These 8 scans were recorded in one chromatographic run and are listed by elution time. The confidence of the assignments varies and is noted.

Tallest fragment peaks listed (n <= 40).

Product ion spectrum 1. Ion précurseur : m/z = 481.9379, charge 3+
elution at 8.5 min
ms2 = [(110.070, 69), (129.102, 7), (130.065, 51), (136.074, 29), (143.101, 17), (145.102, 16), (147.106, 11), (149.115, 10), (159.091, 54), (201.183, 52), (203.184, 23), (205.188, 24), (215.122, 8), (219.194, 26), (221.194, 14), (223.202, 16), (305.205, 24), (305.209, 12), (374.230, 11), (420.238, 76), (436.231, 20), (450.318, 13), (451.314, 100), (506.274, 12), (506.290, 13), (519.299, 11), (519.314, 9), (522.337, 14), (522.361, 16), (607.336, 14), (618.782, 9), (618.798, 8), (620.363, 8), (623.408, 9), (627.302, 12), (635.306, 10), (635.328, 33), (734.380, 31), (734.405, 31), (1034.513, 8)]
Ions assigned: [(451.314, "y1 +K[iTRAQ8plex]"), (522.361, "y2 +A"), (623.408, "y3 +T"), (506.290, "b3 +[iTRAQ8plex]-SGG"), (635.328, "b4 +E"), (607.336, "a4"), (159.091, "immonium W")]
Peptide: [iTRAQ8plex]-SGGEWTAK[iTRAQ8plex]
Certainty: fairly confident, 85%
Elemental formula: C50[13C]14H102N16[15N]2O19; Theoretical neutral mass: 1442.7979 Da; Mass error: -4.2 ppm; Share of listed intensity explained: 26%; Organism: Arachis hypogaea

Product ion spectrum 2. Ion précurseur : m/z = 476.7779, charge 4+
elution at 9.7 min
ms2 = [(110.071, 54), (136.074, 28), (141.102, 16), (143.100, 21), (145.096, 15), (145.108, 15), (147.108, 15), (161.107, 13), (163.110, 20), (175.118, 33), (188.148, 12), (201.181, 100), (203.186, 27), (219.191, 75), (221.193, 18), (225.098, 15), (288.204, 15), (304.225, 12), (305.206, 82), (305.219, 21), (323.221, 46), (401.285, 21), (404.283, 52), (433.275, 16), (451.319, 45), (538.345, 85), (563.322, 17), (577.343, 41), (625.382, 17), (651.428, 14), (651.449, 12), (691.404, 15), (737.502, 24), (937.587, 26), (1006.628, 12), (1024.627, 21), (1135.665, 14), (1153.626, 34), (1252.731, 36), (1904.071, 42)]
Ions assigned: [(451.319, "y1 +K[iTRAQ8plex]"), (538.345, "y2 +S"), (625.382, "y3 +S"), (563.322, "b5-NH3++"), (1904.071, "parent"), (110.071, "immonium H")]
Peptide: [iTRAQ8plex]-GK[iTRAQ8plex]SC[Carbamidomethyl]THSSK[iTRAQ8plex]
Certainty: tentative, 55%

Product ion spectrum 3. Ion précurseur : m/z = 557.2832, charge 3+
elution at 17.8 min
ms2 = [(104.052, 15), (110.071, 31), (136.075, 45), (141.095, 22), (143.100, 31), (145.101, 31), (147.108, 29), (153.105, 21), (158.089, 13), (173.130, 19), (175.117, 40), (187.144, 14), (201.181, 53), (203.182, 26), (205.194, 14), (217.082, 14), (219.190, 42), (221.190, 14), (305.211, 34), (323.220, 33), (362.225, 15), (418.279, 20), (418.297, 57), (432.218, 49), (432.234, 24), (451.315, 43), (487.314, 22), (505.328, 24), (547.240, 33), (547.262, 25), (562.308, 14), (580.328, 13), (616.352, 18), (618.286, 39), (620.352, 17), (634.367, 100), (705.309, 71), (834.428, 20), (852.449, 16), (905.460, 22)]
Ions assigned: no assignments
Peptide: none found

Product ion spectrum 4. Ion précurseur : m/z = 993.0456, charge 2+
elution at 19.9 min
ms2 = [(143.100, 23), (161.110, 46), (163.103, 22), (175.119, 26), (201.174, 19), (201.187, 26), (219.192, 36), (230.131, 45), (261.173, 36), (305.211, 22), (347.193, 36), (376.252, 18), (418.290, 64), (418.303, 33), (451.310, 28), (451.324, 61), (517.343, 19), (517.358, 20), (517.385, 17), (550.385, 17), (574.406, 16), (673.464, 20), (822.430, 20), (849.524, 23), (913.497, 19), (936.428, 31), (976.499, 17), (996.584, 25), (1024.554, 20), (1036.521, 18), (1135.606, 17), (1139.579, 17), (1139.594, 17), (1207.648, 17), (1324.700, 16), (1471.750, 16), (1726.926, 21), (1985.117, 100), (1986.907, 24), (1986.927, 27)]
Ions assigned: no assignments
Peptide: unknown

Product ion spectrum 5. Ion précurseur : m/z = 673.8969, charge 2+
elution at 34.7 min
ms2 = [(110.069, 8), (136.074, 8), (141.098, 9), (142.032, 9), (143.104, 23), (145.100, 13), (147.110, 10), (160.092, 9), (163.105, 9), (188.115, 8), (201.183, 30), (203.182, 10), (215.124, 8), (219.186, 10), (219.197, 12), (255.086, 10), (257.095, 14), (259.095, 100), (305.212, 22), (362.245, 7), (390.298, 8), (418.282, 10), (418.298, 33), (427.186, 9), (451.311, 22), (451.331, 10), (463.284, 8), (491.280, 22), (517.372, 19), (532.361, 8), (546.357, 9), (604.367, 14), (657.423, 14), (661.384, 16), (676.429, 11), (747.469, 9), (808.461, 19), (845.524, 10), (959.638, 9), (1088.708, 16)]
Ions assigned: no assignments
Peptide: unidentified

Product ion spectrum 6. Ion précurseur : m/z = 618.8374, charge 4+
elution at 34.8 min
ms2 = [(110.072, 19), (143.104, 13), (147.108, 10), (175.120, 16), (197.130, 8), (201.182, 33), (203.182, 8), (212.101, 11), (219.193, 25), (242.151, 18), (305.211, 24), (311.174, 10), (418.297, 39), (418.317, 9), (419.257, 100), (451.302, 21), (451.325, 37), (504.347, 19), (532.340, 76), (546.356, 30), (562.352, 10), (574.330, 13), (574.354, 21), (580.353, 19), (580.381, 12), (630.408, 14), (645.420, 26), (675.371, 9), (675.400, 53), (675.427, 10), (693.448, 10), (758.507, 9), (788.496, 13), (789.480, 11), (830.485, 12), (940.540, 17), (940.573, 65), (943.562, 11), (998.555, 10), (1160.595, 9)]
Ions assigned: no assignments
Peptide: unidentified

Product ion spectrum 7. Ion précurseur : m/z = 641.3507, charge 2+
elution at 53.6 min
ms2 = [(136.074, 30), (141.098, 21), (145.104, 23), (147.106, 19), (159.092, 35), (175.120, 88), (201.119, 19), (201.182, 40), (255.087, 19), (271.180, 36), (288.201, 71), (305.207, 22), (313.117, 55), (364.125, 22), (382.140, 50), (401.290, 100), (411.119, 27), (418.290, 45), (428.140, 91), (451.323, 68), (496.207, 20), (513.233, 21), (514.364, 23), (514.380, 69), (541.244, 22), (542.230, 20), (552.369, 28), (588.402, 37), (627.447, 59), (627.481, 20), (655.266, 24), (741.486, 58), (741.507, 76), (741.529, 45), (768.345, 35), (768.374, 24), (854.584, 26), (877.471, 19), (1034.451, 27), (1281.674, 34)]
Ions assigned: no assignments
Peptide: no confident match

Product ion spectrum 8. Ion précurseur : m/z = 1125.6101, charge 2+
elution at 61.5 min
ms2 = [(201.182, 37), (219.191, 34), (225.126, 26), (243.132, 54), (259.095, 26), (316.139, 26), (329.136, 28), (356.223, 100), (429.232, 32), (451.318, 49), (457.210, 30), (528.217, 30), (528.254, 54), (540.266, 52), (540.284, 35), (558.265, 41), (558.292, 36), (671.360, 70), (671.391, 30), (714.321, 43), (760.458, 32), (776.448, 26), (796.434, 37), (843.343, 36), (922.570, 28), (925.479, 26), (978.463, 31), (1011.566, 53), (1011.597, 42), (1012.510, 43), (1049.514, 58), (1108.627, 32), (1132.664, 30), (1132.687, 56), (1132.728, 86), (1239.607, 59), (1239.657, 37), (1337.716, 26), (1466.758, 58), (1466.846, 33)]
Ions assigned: no assignments
Peptide: not identified

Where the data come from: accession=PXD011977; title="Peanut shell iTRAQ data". The specimen is from Arachis hypogaea. Recorded for this sample: run type: fraction series; material: shell; extract: high-pH reversed-phase peptide fraction; itraq channels: mixed treatment conditions. Proteins were digested with trypsin. Acquisition instrument: TripleTOF 5600.